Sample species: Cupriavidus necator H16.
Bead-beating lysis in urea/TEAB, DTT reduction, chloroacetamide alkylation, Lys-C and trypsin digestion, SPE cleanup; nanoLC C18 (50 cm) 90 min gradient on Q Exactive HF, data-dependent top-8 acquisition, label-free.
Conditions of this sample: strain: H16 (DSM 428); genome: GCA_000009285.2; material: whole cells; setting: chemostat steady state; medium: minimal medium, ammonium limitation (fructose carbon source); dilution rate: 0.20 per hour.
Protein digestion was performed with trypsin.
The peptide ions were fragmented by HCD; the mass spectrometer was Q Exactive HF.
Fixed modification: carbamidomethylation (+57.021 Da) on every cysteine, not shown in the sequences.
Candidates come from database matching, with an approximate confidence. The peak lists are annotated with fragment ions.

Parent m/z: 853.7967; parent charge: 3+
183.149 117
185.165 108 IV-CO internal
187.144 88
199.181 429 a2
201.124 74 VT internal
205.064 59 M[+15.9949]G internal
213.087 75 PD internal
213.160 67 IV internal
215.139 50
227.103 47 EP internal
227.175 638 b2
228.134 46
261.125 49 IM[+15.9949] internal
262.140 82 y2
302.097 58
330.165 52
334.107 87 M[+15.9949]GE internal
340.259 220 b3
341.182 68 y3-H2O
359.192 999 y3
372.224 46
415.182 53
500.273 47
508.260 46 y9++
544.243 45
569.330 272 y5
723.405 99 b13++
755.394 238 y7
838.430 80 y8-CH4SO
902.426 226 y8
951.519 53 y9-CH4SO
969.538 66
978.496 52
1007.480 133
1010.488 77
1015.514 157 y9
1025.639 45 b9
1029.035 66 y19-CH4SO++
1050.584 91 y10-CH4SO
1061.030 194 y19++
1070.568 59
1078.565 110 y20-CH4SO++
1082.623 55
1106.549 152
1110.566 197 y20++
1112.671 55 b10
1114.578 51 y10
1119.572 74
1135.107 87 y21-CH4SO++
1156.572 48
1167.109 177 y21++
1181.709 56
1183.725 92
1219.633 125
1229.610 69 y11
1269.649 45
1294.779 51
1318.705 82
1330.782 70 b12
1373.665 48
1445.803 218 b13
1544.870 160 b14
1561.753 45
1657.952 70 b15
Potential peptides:
1. LLIVTTDRLSAFDVIM[+15.9949]GEPIPDK, 99%
Calculated monoisotopic mass: 2558.3666 Da; Precursor mass error: +0.7 ppm; Matched intensity: 76%; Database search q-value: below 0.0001; Protein's organism: Cupriavidus necator; Measured neutral mass: 2558.368 Da